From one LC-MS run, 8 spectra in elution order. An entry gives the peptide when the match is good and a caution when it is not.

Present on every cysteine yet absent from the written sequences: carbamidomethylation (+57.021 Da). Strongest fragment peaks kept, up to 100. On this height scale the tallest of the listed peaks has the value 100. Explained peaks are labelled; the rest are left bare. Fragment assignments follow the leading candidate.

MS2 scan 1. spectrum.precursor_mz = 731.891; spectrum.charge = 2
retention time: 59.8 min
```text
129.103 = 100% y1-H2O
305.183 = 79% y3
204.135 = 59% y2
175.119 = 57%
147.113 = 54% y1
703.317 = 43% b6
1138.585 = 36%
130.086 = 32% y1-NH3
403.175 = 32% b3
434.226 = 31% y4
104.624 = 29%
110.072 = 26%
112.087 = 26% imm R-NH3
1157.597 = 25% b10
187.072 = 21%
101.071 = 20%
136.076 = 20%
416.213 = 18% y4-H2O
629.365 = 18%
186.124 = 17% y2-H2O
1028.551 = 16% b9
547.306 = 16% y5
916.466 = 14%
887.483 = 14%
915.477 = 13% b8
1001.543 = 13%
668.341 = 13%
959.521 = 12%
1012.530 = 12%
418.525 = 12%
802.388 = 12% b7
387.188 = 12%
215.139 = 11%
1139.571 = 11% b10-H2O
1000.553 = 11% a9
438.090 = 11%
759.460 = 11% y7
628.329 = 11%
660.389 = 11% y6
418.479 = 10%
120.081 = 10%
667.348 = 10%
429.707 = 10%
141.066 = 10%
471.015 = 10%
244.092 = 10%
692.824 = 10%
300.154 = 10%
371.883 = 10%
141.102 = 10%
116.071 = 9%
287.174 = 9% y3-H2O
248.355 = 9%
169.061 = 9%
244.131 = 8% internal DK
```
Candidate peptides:
#1 RMDKGDVIIETGK via the M+1 peak (prob. 0.99)

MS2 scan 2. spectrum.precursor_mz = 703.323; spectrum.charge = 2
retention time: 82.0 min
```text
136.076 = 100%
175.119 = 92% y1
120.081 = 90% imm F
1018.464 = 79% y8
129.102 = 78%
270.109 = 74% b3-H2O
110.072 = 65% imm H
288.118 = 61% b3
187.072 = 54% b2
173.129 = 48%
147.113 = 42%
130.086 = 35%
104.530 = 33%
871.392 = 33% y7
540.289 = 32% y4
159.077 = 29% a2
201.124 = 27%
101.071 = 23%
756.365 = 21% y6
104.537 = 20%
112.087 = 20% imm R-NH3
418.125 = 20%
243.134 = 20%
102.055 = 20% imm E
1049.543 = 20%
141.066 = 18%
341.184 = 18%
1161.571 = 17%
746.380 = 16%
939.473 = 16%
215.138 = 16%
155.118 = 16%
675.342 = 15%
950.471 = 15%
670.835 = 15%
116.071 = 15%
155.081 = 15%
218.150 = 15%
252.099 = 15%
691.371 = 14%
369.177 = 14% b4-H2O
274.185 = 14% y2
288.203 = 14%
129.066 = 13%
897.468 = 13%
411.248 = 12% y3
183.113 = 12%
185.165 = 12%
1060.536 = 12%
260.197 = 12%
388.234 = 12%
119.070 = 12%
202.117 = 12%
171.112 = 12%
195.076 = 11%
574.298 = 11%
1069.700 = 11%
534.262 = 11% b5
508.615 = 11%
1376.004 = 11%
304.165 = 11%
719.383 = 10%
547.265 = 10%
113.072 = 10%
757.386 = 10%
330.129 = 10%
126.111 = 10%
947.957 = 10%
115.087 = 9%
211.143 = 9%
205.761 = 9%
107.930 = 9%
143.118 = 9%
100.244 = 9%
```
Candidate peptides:
#1 GETVFDTDEHVR via the M+1 peak (prob. 0.99)

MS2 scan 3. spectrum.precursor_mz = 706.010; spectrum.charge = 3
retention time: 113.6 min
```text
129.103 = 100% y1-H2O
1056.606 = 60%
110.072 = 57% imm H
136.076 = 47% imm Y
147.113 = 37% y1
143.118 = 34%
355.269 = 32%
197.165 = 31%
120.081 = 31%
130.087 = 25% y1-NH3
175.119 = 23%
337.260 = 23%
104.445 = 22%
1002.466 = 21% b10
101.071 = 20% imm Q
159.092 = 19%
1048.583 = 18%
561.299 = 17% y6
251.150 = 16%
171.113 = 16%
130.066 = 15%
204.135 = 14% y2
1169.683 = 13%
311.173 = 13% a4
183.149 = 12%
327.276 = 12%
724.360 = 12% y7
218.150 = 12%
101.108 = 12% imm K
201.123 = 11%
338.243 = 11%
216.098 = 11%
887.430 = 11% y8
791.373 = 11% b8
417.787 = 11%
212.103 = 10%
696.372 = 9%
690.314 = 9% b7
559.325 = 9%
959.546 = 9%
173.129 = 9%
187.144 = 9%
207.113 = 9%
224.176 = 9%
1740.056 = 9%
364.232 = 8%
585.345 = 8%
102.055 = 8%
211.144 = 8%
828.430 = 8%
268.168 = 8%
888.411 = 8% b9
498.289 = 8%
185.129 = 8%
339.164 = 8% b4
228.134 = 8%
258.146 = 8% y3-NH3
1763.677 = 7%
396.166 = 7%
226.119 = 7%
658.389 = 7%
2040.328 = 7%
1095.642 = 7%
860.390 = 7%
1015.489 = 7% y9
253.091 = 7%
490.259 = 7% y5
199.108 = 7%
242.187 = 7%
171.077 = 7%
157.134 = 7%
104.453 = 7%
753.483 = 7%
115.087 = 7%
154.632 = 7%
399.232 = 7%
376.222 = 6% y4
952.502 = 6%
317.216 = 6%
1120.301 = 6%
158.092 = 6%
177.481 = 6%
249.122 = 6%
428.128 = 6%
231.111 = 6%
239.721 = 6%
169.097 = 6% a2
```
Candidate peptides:
#1 VD[-18.0106]AAVHDTPNVQYYANTAGK (prob. 0.65)
#2 VDAAVHD[-18.0106]TPNVQYYANTAGK (prob. 0.15)
#3 another sequence or form (prob. 0.20)
The doubt is over which residue is modified.

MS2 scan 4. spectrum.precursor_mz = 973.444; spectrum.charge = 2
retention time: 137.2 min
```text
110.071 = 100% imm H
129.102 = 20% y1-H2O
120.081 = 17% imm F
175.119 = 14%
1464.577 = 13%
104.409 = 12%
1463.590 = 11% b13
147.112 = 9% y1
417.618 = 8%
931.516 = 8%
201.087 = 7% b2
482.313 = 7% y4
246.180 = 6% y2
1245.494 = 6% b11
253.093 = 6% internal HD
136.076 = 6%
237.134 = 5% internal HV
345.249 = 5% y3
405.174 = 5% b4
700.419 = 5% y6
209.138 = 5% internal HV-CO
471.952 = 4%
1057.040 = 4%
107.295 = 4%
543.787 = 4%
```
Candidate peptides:
#1 AEFGMHDENVDFAHVVK via the M+1 peak (prob. 0.65)
#2 AEFGMHDEN[+0.9840]VDFAHVVK (prob. 0.25)
The 1 Da shift has two readings: isotope or deamidation.

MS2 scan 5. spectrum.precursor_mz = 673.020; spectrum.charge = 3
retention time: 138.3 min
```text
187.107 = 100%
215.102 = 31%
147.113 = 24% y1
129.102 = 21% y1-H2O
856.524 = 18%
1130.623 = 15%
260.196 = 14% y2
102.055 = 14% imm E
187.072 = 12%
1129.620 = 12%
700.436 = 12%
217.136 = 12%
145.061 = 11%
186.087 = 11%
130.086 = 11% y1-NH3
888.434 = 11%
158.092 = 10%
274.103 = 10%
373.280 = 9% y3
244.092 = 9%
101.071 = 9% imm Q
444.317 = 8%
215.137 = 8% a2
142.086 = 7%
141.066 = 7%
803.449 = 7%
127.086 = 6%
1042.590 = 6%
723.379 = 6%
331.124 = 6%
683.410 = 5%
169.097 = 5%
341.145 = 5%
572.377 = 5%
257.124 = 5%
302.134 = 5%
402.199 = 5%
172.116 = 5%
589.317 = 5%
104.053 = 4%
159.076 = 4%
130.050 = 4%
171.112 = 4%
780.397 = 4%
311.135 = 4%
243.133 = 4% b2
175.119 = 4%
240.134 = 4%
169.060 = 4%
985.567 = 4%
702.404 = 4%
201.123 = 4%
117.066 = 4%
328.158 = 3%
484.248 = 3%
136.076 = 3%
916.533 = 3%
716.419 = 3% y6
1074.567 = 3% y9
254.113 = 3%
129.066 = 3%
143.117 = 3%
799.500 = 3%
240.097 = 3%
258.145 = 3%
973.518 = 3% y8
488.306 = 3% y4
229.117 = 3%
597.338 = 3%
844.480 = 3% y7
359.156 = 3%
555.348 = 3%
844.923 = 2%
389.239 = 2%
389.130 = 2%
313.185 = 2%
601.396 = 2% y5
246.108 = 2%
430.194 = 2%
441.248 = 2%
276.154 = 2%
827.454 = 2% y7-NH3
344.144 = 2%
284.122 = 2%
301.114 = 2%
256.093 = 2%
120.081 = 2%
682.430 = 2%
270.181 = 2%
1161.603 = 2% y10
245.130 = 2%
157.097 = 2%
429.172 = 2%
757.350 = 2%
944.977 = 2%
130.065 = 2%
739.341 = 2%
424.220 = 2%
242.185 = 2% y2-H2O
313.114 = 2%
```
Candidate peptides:
#1 IEKVEAGQSTEQDLDLLK via the M+1 peak (prob. 0.85)
#2 another sequence or form (prob. 0.15)

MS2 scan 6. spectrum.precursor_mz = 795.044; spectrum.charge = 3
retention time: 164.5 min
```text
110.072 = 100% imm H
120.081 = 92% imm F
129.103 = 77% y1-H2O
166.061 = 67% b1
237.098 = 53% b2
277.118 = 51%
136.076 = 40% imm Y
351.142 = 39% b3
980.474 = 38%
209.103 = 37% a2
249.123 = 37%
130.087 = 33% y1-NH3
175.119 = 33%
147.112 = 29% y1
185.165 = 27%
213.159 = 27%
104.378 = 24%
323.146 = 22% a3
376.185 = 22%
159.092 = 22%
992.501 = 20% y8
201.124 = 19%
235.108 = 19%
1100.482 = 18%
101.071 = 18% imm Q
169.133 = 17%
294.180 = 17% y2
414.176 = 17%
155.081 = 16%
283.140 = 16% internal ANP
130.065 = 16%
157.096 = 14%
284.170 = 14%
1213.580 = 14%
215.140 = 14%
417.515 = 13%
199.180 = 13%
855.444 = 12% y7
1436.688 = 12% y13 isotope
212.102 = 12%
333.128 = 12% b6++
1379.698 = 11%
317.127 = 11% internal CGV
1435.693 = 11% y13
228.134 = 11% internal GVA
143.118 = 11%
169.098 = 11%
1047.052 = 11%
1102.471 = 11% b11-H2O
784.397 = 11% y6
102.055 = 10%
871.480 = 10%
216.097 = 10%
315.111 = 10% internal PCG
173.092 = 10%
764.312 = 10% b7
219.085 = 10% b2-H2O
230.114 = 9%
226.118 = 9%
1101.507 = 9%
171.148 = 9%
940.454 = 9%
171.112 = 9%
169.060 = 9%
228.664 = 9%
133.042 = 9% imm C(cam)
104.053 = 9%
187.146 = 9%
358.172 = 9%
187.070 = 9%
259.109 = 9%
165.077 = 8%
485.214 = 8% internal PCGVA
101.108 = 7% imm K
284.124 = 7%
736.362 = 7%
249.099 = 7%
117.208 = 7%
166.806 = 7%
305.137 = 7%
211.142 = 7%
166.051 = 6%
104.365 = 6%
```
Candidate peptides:
#1 [+27.9949]-HANPCGVAIGDGTLHAYQQAFK (prob. 0.90)

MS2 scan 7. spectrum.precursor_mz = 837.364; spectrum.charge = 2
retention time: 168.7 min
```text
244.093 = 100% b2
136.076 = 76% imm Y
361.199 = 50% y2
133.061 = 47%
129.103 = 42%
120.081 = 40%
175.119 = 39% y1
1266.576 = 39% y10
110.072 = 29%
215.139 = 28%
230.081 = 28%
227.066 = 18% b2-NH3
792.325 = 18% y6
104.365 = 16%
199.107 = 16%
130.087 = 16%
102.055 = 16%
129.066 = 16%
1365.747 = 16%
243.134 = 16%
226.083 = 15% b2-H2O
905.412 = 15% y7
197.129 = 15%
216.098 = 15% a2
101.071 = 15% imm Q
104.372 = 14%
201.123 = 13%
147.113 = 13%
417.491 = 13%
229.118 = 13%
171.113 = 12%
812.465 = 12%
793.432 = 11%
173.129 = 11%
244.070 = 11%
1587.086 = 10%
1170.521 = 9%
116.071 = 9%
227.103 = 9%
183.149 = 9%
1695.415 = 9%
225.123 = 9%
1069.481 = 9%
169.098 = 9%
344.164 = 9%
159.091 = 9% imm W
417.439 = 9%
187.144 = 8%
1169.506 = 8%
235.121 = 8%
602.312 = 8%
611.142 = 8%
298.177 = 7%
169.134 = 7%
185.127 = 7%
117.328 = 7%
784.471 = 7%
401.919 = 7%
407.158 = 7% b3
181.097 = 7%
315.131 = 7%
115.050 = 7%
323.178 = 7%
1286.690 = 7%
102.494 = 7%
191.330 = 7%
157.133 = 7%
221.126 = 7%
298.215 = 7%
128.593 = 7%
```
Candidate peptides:
#1 DQYPTYLSNDDWR via the M+1 peak (prob. 0.99)

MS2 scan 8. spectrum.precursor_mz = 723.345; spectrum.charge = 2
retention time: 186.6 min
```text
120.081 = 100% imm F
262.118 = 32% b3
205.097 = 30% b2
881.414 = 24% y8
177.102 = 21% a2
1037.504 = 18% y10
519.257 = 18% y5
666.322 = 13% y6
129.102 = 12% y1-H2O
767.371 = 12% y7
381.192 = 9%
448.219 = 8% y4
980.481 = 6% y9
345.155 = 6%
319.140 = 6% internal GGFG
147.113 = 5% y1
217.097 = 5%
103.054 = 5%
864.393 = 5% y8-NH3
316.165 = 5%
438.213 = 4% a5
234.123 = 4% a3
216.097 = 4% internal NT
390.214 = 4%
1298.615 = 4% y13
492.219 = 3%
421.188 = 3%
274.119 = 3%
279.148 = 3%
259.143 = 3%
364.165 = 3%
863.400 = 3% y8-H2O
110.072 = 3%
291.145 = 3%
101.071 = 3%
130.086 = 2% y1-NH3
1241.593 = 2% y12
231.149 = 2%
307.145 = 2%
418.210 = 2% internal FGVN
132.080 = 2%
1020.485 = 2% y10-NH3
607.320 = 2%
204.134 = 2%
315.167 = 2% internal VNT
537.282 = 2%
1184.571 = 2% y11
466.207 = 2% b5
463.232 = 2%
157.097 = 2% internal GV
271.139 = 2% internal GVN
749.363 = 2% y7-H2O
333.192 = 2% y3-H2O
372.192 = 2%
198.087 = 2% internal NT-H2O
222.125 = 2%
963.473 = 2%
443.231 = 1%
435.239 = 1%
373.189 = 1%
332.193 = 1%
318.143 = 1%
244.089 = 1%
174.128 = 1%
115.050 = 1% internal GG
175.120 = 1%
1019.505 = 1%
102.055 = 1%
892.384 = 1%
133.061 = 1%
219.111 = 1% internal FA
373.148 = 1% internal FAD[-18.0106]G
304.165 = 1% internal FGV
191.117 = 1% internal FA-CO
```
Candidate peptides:
#1 FGGFGVNTFAD[-18.0106]GFK (prob. 0.50)
#2 another sequence or form (prob. 0.50)

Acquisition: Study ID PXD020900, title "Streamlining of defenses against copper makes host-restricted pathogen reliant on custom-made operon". The material is from Bordetella bronchiseptica. Digestion: trypsin. What were the spectra measured on? Q Exactive.